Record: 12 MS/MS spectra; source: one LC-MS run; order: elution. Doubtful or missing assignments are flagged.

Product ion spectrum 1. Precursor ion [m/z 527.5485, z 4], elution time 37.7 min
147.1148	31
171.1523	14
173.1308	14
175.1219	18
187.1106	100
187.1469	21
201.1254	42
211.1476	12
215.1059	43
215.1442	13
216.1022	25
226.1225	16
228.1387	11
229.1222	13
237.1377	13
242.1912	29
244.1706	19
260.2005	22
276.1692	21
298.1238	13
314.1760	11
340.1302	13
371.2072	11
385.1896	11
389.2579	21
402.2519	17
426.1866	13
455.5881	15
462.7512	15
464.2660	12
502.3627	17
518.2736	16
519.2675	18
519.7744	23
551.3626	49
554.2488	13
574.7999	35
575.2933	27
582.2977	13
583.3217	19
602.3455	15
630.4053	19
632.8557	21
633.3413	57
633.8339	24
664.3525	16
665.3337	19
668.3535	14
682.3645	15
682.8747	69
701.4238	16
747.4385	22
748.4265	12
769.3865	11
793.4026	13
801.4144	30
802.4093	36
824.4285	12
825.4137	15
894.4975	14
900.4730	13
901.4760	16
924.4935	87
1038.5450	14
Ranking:
1. LKEDQQTVLKPQFYEIK: 60%
2. anything else: 40%
Fragment matches: y1 = 147.1148; y2 = 260.2005; y7 = 924.4935; y7^2+ = 462.7512; y8-NH3^2+ = 518.2736; b7-H2O = 825.4137; b9-NH3 = 1038.5450; b9-NH3^2+ = 519.7744; b10-H2O^2+ = 583.3217

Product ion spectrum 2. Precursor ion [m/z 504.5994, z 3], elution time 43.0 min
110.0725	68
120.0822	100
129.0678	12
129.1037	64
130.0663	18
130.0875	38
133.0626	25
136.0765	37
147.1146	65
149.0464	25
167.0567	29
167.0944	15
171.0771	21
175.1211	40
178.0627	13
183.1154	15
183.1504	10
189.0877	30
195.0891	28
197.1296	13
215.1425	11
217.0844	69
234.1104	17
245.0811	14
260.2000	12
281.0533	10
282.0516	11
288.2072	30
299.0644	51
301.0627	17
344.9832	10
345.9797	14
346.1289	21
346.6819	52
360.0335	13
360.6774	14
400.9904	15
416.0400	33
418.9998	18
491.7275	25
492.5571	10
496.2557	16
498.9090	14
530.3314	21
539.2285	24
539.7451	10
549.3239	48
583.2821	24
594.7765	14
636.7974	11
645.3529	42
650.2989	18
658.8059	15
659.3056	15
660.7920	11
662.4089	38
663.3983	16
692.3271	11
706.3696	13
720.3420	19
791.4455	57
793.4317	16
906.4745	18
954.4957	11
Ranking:
1. (pyro)-QRVESHFDLELR: 99%
Chemical formula: C66H102N20O21 | Calculated mass: 1510.7528 Da | Bond coverage: 7 of 11 | Species: Homo sapiens
Fragment matches: y1 = 175.1211; y2 = 288.2072; y4 = 530.3314; y5 = 645.3529; b4 = 496.2557; b5 = 583.2821; b6 = 720.3420; b6^2+ = 360.6774; b8^2+ = 491.7275; b9-NH3^2+ = 539.7451; prec-NH3^3+ = 498.9090; imm(H) = 110.0725; imm(F) = 120.0822

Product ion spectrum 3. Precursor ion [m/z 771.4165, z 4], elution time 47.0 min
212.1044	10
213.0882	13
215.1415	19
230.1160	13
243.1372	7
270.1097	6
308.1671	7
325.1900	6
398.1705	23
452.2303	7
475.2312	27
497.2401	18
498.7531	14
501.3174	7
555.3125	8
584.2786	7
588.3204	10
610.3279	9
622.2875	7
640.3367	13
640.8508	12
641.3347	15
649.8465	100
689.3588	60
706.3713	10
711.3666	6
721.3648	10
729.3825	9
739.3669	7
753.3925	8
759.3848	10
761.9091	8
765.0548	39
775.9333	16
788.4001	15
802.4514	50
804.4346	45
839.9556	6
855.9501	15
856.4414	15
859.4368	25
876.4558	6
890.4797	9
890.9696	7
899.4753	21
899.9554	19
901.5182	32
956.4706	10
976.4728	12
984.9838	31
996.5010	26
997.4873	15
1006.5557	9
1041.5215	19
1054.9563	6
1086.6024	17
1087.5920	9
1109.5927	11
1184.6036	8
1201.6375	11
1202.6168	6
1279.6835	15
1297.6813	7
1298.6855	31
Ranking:
1. SKPELPPGLSPEATAPVTPSRPEGGEPGLSK: 60%
2. anything else: 40%
Fragment matches: y5 = 501.3174; y14^2+ = 706.3713; y16^2+ = 804.4346; y17^2+ = 839.9556; y18^2+ = 890.4797; b5 = 555.3125; b10 = 1006.5557; y11-NH3 = 1109.5927; b9-H2O = 901.5182; b11-NH3 = 1086.6024; b15-H2O^2+ = 729.3825

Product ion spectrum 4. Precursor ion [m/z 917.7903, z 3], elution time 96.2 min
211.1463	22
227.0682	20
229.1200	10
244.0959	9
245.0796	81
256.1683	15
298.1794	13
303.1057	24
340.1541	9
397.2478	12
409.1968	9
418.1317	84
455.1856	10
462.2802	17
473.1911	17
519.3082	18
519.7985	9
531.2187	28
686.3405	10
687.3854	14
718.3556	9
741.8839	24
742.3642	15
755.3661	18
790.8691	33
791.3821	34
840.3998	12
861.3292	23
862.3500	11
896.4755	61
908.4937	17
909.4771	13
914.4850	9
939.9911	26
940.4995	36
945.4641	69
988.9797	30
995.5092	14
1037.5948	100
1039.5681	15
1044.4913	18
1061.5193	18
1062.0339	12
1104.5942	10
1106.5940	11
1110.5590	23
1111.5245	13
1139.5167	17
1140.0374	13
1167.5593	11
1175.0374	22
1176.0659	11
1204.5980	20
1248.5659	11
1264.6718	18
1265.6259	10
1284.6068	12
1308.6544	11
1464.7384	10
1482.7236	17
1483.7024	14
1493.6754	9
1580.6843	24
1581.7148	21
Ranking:
1. LAAFADALEFADEEKESPVEFTGHK: 90%
Chemical formula: C124H183N29O42 | Calculated mass: 2750.3075 Da | Bond coverage: 6 of 24 | Species: Homo sapiens
Fragment matches: y6 = 718.3556; y8 = 914.4850; y20^2+ = 1139.5167; y21^2+ = 1175.0374; y22^2+ = 1248.5659; b3 = 256.1683; b14 = 1493.6754; y8-H2O = 896.4755

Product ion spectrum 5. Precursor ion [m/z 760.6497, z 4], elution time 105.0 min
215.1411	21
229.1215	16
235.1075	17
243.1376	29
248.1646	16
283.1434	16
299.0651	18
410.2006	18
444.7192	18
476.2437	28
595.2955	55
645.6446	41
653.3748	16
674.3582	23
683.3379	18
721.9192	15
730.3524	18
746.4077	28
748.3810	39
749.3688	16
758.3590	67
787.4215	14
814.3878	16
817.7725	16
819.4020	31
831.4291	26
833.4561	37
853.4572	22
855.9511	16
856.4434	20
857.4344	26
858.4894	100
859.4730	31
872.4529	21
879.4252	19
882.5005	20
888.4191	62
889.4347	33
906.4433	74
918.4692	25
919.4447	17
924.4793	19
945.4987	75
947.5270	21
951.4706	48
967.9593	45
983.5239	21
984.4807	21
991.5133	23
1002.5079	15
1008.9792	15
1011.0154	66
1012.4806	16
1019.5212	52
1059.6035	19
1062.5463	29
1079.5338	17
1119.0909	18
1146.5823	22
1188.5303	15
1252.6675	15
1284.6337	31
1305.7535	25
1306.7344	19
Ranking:
1. RDFLSEASIMGQFDHPNVIHLEGVVTK: 90%
Chemical formula: C135H211N37O41S | Calculated mass: 3038.5284 Da | Bond coverage: 9 of 26 | Species: Homo sapiens
Fragment matches: y2 = 248.1646; y8 = 882.5005; y12 = 1305.7535; y12^2+ = 653.3748; y13^2+ = 721.9192; y17^2+ = 945.4987; y18^2+ = 1011.0154; y18^3+ = 674.3582; y21^2+ = 1146.5823; b7 = 819.4020; b7^2+ = 410.2006; b8 = 906.4433; b9 = 1019.5212; b19^2+ = 1079.5338; y4-NH3^2+ = 215.1411; b6-H2O = 730.3524; b8-H2O = 888.4191; b8-H2O^2+ = 444.7192; b9-NH3 = 1002.5079; b11-H2O^2+ = 595.2955

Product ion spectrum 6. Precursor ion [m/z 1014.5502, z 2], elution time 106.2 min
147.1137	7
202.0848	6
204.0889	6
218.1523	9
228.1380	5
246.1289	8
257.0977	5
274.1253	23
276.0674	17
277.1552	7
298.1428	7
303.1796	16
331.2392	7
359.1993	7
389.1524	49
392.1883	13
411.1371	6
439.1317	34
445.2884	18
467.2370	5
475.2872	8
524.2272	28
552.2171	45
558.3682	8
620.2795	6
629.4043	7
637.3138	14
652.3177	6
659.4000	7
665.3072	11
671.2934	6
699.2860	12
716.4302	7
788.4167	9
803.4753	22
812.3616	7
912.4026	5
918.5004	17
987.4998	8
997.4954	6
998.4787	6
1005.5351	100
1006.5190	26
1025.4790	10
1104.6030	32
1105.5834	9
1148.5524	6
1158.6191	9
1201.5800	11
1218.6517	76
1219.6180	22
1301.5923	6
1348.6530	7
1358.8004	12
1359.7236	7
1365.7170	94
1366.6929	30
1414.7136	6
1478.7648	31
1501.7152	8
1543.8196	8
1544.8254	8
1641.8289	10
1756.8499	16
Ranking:
1. EGLGQGQSLEQLEALVQTK: 90%
Chemical formula: C86H146N24O32 | Calculated mass: 2027.0535 Da | Bond coverage: 5 of 18 | Species: Homo sapiens
Fragment matches: y1 = 147.1137; y4 = 475.2872; y6 = 659.4000; y10 = 1158.6191; y14 = 1543.8196; y3-NH3 = 359.1993; b7-H2O = 652.3177; prec-H2O^2+ = 1005.5351; y14 13C = 1544.8254
Likely also present: IC(cam)DYLFNVSDSSALNLAK/2 at m/z 1015.51, with b6 = 812.3616; y14 = 1478.7648; y15 = 1641.8289; y16 = 1756.8499

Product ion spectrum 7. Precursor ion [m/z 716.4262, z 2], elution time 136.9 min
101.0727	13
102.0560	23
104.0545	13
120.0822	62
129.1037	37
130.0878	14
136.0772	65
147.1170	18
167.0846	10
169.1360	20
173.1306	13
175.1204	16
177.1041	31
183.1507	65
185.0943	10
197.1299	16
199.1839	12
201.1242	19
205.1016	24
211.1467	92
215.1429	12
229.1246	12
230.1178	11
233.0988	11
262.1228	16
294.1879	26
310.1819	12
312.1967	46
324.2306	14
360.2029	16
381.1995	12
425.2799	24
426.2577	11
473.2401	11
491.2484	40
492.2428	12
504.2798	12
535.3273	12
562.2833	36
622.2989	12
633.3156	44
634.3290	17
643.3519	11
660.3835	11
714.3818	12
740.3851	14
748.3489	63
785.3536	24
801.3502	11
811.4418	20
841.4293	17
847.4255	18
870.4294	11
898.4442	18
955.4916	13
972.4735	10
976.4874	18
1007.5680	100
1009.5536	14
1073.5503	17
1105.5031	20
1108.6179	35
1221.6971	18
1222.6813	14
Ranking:
1. LPLTPVFEGLAFK: 90%
Chemical formula: C71H110N14O17 | Calculated mass: 1430.8173 Da | Bond coverage: 7 of 12 | Species: Homo sapiens
Fragment matches: y1 = 147.1170; y2 = 294.1879; y5 = 535.3273; y7 = 811.4418; y9 = 1007.5680; y9^2+ = 504.2798; y10 = 1108.6179; y11 = 1221.6971; b2 = 211.1467; b3 = 324.2306; b4 = 425.2799; y1-H2O = 129.1037; y1-NH3 = 130.0878; a2 = 183.1507; internal PLT = 312.1967; internal PVFE = 473.2401; internal PVFEGL = 643.3519; imm(E) = 102.0560; imm(F) = 120.0822

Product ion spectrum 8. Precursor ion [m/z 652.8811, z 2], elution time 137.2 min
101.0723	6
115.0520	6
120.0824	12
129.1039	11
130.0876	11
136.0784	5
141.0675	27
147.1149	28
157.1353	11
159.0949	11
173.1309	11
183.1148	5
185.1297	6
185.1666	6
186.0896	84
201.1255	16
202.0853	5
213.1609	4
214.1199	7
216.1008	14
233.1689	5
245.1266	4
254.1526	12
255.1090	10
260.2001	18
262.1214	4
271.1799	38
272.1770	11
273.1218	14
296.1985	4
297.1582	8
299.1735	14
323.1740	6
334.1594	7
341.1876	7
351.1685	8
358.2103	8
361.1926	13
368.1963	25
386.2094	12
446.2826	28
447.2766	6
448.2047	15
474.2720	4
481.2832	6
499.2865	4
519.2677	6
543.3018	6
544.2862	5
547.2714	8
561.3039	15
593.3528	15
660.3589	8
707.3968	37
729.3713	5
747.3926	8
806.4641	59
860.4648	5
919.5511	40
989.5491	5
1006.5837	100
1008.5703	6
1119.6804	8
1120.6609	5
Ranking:
1. QGLSIFSALAAAR: 90%
Chemical formula: C58H97N17O17 | Calculated mass: 1303.7248 Da | Bond coverage: 4 of 12 | Species: Homo sapiens
Fragment matches: y8 = 806.4641; y9 = 919.5511; y10 = 1006.5837; b2 = 186.0896; b3 = 299.1735; b4 = 386.2094; y10-NH3 = 989.5491; b4-H2O = 368.1963; b5-H2O = 481.2832; a1 = 101.0723; a3 = 271.1799; internal AL-CO = 157.1353; internal LS-CO = 173.1309; internal LS-H2O = 183.1148; internal AL = 185.1297; internal LS = 201.1255; internal AAA = 214.1199; imm(F) = 120.0824

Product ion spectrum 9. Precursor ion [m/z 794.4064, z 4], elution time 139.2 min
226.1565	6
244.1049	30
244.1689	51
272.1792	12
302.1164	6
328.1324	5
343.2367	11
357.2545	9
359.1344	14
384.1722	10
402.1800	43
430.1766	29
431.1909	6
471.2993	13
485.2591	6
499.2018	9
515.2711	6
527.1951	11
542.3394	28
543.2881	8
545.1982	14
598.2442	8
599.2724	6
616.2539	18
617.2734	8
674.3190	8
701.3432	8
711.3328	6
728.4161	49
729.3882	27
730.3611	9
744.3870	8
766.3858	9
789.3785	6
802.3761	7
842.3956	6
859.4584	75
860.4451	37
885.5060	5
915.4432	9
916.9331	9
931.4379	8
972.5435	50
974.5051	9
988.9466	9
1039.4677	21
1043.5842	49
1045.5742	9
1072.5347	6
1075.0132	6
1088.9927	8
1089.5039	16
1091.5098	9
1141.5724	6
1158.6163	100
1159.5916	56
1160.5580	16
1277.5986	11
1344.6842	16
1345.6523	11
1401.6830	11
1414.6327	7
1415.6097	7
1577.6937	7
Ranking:
1. WISLNTVALVTDNAVYHWSMEGESQPVK: 90%
Chemical formula: C143H216N36O44S | Calculated mass: 3173.5492 Da | Bond coverage: 11 of 27 | Species: Homo sapiens
Fragment matches: y3 = 343.2367; y4 = 471.2993; y7 = 744.3870; y10 = 1091.5098; y11 = 1277.5986; y12 = 1414.6327; y13 = 1577.6937; y16^2+ = 931.4379; y17^2+ = 988.9466; y18^2+ = 1039.4677; y19^2+ = 1088.9927; a2 = 272.1792; y19^2+ 13C = 1089.5039

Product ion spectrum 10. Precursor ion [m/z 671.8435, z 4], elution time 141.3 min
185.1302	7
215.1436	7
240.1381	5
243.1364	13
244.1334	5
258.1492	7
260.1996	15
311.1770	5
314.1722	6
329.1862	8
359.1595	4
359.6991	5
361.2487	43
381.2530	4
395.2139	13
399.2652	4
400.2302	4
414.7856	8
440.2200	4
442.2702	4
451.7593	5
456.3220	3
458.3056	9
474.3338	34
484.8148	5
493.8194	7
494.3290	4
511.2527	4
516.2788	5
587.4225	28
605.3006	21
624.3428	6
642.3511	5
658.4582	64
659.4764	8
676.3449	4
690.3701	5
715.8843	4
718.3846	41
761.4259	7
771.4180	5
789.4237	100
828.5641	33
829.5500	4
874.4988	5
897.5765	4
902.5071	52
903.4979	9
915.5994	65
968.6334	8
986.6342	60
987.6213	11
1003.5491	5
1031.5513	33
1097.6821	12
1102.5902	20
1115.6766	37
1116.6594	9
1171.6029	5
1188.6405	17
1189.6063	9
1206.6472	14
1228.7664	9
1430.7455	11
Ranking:
1. (pyro)-QELTSQAERAEELGQELKAWQEK: 55%
2. anything else: 45%
Fragment matches: y6 = 789.4237; y6^2+ = 395.2139; y7 = 902.5071; y7^2+ = 451.7593; y8 = 1031.5513; y8^2+ = 516.2788; y6-H2O = 771.4180

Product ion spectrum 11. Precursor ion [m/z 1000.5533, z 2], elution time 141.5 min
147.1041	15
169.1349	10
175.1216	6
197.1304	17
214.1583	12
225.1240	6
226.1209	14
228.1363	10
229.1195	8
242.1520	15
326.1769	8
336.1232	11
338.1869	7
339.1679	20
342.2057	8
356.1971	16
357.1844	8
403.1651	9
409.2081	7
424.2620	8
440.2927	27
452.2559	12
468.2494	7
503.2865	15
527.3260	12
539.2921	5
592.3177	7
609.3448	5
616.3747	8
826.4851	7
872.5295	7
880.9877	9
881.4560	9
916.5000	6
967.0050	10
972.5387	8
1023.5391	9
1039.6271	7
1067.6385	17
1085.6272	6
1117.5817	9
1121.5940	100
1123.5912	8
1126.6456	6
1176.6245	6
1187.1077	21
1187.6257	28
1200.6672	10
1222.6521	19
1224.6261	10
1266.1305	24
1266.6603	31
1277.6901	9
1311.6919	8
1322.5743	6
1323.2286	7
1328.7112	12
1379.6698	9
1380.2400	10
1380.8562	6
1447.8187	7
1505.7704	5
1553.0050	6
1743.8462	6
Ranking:
1. GAQVTDIVVLVVAADDGVMK: 60%
2. WLRPTRSISPAWLSSSR: 15%
3. anything else: 25%
More than one peptide fits the precursor and some of the fragments.
Fragment matches for the first candidate: y11 = 1117.5817; b4 = 356.1971; b4-H2O = 338.1869; b4-NH3 = 339.1679

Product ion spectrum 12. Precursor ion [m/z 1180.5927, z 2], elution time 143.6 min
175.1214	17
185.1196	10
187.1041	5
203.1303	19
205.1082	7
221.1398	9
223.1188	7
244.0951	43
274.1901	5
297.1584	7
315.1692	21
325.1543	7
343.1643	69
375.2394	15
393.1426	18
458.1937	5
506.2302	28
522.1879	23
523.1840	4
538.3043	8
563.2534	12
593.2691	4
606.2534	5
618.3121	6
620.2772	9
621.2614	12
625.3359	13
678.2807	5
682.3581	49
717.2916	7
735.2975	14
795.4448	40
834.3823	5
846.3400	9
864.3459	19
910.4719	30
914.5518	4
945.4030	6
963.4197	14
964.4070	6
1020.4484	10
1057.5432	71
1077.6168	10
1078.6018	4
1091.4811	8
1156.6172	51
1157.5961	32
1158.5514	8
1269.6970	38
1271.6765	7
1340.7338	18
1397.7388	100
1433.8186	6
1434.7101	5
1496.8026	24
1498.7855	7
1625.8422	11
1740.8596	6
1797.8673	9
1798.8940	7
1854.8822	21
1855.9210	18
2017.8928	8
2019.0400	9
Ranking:
1. (ac)-SGGVYGGDEVGALVFDIGSYTVR: 99%
Chemical formula: C105H158N26O36 | Calculated mass: 2359.1332 Da | Bond coverage: 20 of 22 | Species: Homo sapiens
Fragment matches: y1 = 175.1214; y2 = 274.1901; y3 = 375.2394; y4 = 538.3043; y5 = 625.3359; y6 = 682.3581; y7 = 795.4448; y8 = 910.4719; y9 = 1057.5432; y10 = 1156.6172; y11 = 1269.6970; y12 = 1340.7338; b3 = 244.0951; b4 = 343.1643; b5 = 506.2302; b6 = 563.2534; b7 = 620.2772; b8 = 735.2975; b9 = 864.3459; b10 = 963.4197; b12 = 1091.4811; b4-H2O = 325.1543; b8-H2O = 717.2916; b9-H2O = 846.3400; b10-H2O = 945.4030; a4 = 315.1692; internal YGGD = 393.1426

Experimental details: The sample was taken from Homo sapiens. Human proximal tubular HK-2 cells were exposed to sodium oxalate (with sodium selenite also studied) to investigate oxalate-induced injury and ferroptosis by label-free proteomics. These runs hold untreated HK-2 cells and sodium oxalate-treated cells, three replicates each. Sample conditions: strain: HK-2; material: cells; treatment: sodium oxalate. The proteins underwent trypsin digestion. Instrument = Q Exactive; fragmentation = HCD.